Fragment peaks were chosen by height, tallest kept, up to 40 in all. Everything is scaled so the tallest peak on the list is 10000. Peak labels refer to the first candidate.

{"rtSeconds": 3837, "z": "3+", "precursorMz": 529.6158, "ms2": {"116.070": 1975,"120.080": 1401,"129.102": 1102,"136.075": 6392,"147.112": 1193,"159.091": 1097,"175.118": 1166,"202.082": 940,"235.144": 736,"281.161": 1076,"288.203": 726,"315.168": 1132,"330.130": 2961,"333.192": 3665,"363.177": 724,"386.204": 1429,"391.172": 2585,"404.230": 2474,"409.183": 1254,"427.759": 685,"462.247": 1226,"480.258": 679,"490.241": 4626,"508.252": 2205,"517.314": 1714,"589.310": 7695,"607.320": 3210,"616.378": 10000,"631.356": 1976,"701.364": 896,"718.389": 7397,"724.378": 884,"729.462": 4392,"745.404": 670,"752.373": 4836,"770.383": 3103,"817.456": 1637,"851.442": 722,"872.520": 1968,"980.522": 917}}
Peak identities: {"147.112": "y1", "333.192": "y2", "404.230": "y3", "517.314": "y4", "631.356": "y5", "718.389": "y6", "817.456": "y7", "980.522": "y8", "409.183": "b4", "508.252": "b5", "607.320": "b6", "770.383": "b7", "129.102": "y1-H2O", "701.364": "y6-NH3", "391.172": "b4-H2O", "490.241": "b5-H2O", "589.310": "b6-H2O", "752.373": "b7-H2O", "851.442": "b8-H2O", "480.258": "a5", "202.082": "int. SN", "315.168": "int. SNL", "386.204": "int. SNLA", "136.075": "immonium Y", "159.091": "immonium W"}
Suggested sequence: EAAHVVYVSNLAWK [very high]
PTMs: none
Elemental formula: C74H111N19O20
Error: +0.2 ppm
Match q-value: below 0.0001
Species: Pisum sativum

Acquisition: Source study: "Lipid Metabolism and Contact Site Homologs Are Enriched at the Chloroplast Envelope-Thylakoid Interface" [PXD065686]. The sample was obtained from Lathyrus oleraceus. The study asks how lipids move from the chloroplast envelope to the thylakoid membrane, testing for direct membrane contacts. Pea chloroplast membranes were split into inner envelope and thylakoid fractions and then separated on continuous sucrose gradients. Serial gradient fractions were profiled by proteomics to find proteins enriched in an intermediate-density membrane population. The sample: material: chloroplast membrane fraction; extract: sucrose gradient membrane fraction, in-gel tryptic digest. Digestion of the proteins employed trypsin. The peptides were measured on Orbitrap Eclipse.